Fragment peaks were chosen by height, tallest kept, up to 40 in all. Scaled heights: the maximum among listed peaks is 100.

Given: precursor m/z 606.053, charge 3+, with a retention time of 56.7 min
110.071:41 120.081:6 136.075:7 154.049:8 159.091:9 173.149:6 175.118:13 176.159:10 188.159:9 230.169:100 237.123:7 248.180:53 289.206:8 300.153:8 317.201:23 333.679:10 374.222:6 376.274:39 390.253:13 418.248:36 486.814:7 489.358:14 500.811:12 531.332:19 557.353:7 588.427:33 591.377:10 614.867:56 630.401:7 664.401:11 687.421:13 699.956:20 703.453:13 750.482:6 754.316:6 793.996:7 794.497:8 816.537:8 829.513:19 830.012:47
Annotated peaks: y1+ +K[TMT6plex] at 376.274, y2+ +I at 489.358, y3+ +V at 588.427, y4+ +D at 703.453, y5+ +L at 816.537, y8++ +PQK[TMT6plex] at 699.956, y9++ +T at 750.482, b1+ +[TMT6plex]-S at 317.201, b2+ +T at 418.248, b5++ +PQK[TMT6plex] at 500.811, b6++ +L at 557.353, b7++ +D at 614.867, b8++ +V at 664.401, a1+ at 289.206, a2+ at 390.253, whole tag at 230.169
Call: [TMT6plex]-STPQK[TMT6plex]LDVIK[TMT6plex]
P(correct): 99%
Modifications: a TMT 6/10/11-plex tag on the N-terminus, a TMT 6/10/11-plex tag on K5 and a TMT 6/10/11-plex tag on K10 | Calculated monoisotopic mass: 1815.1438 Da | Matched intensity: 54% | From protein: Serine/threonine-protein kinase Nek9 (Nek9, Q8K1R7) | Position in protein: 357-366 | Protein's organism: Mus musculus

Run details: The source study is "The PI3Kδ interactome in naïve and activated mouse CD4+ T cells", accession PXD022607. The specimen is from Mus musculus. The sample: material: CD4+ T cell blasts; extract: streptavidin affinity purification; mixed: p110δ-AviTag vs control pull-down, unstimulated vs TCR-stimulated. Digestion was done with trypsin. Instrument: Q Exactive Plus; fragmentation: HCD.